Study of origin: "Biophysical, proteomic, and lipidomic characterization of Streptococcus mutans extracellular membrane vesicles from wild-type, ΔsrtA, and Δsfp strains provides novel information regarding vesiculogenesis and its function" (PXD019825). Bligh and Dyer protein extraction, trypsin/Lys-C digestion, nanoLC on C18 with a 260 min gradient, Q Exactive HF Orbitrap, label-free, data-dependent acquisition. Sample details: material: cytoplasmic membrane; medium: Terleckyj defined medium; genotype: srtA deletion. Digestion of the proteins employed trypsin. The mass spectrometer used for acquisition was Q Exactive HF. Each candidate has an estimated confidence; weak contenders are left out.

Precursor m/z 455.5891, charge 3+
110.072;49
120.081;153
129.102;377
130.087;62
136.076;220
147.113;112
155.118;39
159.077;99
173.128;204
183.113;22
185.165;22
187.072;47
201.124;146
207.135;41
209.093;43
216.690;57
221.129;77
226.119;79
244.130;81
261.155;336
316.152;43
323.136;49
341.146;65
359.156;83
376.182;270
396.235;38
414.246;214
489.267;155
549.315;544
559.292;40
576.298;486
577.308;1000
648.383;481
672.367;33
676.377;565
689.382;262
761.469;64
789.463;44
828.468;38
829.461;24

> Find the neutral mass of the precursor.
Applying (m/z − 1.00728) × 3 yields 1363.745 Da.

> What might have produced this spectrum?
RLGSYVLSIDNK, probability 99%

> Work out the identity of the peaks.
- 129.102: y1-H2O
- 130.087: y1-NH3
- 136.076: immonium Y
- 147.113: y1
- 173.128: internal LS-CO
- 183.113: internal LS-H2O
- 201.124: internal LS
- 244.130: y2-NH3
- 261.155: y2
- 316.152: internal SID
- 359.156: y3-NH3
- 376.182: y3
- 396.235: b4-H2O
- 414.246: b4
- 489.267: y4
- 549.315: a5
- 576.298: y5
- 577.308: b5
- 648.383: a6
- 676.377: b6
- 689.382: y6
- 761.469: a7
- 789.463: b7

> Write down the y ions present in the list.
y1, y2, y3, y4, y5 and y6.

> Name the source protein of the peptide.
NAD kinase (nadK, Q8DU98), residues 222 to 233.